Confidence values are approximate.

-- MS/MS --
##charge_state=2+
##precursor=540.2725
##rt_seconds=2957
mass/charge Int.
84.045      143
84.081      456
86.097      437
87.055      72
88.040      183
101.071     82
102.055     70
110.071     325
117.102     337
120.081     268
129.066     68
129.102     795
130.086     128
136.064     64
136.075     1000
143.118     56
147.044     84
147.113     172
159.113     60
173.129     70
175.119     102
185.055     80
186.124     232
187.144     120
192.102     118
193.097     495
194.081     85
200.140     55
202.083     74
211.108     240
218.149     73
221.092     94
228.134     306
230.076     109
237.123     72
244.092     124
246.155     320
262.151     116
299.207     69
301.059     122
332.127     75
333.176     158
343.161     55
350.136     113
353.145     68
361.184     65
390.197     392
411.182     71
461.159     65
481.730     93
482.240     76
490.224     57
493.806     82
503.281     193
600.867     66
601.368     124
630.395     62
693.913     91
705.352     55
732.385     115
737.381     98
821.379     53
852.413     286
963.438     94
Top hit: VQDSFIGKGE
Match probability: 99%
Modified residues: none
Monoisotopic mass: 1078.5295 Da
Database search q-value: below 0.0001
Residues the ladder does not order: V1-Q2, S4-F5, K8-E10
Assigned peaks:
immonium K-NH3 84.081
immonium L/I 86.097
y4 390.197
b2 228.134
y8 852.413
immonium F 120.081
b2-NH3 211.108
y5 503.281
immonium D 88.040
y3 333.176
immonium E-H2O 84.045
DSF internal 350.136
y7 737.381
y9-NH3 963.438
y9-H2O(2+) 481.730
immonium Q 101.071
immonium E 102.055
IGK internal 299.207
a2 200.140
b3 343.161

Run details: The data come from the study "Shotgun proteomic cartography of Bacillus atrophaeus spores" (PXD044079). This one is from Bacillus atrophaeus ATCC 9372. Experimental condition: strain: ATCC 9372; material: spores; extract: SDS-PAGE single band, trypsin digest. The proteins underwent trypsin digestion. Measurements were performed with Q Exactive HF as the instrument.